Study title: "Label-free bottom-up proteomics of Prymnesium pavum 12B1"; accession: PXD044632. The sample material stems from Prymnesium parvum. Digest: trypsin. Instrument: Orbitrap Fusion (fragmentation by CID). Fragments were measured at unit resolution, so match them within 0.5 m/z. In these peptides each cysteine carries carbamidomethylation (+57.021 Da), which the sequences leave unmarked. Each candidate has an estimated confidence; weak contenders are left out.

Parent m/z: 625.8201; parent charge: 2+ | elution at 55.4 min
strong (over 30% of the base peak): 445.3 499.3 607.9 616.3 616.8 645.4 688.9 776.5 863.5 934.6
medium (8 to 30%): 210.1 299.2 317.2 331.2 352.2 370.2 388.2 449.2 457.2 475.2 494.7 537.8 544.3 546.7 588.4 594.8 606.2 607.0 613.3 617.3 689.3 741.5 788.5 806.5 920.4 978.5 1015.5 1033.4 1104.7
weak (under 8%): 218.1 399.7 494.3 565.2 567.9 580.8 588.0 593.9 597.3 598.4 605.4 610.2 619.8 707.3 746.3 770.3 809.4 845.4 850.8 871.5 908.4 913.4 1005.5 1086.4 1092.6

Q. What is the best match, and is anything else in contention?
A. GTSAASMTVNLAK, probability 0.99

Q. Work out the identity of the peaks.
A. 299.2 is b4-H2O+ | 317.2 is b4+ | 331.2 is y3+ | 370.2 is b5-H2O+ | 388.2 is b5+ | 445.3 is y4+ | 457.2 is b6-H2O+ | 475.2 is b6+ | 494.3 is y10-H2O++ | 537.8 is y11-H2O++ | 544.3 is y5+ | 546.7 is y11++ | 588.4 is y12-H2O++ or b7-H2O+ | 597.3 is y12++ | 606.2 is b7+ | 616.8 is prec-H2O++ | 645.4 is y6+ | 689.3 is b8-H2O+ | 707.3 is b8+ | 776.5 is y7+ | 788.5 is b9-H2O+ | 806.5 is b9+ | 845.4 is y8-H2O+ | 863.5 is y8+ | 920.4 is b10+ | 934.6 is y9+ | 1015.5 is b11-H2O+ | 1033.4 is b11+ | 1092.6 is y11+ | 1104.7 is b12+